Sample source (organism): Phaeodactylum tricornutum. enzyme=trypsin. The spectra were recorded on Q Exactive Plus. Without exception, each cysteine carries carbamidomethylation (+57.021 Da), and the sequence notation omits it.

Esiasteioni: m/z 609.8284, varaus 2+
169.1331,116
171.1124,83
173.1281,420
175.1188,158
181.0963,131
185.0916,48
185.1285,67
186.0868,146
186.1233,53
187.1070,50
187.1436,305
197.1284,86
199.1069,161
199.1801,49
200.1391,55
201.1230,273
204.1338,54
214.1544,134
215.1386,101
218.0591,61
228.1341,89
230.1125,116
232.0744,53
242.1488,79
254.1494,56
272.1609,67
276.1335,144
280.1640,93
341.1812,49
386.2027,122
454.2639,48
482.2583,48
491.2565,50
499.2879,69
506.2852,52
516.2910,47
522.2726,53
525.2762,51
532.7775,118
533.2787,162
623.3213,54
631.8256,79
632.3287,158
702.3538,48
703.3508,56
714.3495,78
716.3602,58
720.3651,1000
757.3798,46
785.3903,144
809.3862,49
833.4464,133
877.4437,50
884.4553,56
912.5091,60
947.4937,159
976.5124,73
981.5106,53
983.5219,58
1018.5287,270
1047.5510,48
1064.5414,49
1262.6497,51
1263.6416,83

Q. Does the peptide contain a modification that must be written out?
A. No, nothing to report.

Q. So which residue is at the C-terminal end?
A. R = arginine.

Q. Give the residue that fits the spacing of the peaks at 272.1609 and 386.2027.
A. Gap of 114.0418 observed, consistent with residue mass 114.0429 for asparagine (N).

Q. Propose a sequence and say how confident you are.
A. SIANIPTEFAR
Confidence in the match: 99%
Runners-up: nothing close

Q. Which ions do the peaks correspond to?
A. y6 (720.3651); a2 (173.1281); b2 (201.1230); y9 (1018.5287); PT internal (199.1069); y8 (947.4937); y1 (175.1188); AN internal (186.0868); y7 (833.4464); PT-H2O internal (181.0963); b4 (386.2027); NI internal (228.1341); PT-CO internal (171.1124); b5 (499.2879); b3 (272.1609); IA internal (185.1285); b3-H2O (254.1494); NI-CO internal (200.1391); y5 (623.3213); y4 (522.2726); b5-NH3 (482.2583); y6-H2O (702.3538)

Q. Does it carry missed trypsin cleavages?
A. No missed cleavages.